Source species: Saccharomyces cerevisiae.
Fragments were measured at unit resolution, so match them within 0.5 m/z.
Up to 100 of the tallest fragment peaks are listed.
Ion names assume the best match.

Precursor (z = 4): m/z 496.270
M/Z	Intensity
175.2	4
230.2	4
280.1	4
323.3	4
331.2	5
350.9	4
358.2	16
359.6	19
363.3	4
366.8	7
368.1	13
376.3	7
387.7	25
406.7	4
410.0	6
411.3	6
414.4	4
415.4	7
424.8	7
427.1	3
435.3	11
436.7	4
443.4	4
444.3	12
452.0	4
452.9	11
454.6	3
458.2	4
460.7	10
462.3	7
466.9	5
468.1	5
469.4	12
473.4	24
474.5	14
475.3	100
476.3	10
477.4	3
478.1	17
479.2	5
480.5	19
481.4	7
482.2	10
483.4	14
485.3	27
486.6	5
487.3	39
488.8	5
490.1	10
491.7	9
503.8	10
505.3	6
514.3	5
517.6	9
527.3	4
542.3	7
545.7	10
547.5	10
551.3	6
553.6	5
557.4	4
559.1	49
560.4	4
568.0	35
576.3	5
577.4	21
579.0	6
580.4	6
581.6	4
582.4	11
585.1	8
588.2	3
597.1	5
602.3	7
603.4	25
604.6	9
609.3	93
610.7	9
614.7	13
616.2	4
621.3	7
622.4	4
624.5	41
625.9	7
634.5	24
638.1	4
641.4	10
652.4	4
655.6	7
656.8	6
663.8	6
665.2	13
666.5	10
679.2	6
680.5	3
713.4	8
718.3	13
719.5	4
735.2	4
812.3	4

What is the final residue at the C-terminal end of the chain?
Arginine, R.

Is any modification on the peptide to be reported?
Yes: a TMT 6/10/11-plex tag on the N-terminus and carbamidomethylation on C12.

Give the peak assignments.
{"y1": 175.2, "y5(2+)": 368.1, "y7(2+)": 475.3, "y8(2+)": 503.8, "y9(2+)": 577.4, "y10(2+)": 634.5, "b2": 444.3, "b4(2+)": 358.2, "b7(2+)": 517.6, "b8(2+)": 568.0, "b9(2+)": 624.5, "y5-NH3": 718.3, "b8-H2O(2+) or b3": 559.1, "y5-NH3 13C": 719.5}

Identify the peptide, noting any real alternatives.
[+229.1629]-TIDRNFGTLPFC[+57.0215]RR
Reliability: confident

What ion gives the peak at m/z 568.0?
The peak at m/z 568.0 is assigned to b8(2+), which represents the first 8 residues (TIDRNFGT), charge 2+.

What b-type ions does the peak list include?
b2, b4, b7, b8 and b9.

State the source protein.
Methionine aminopeptidase 2 (MAP2, P38174), residues 348 to 361.

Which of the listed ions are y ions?
y1, y5, y7, y8, y9 and y10.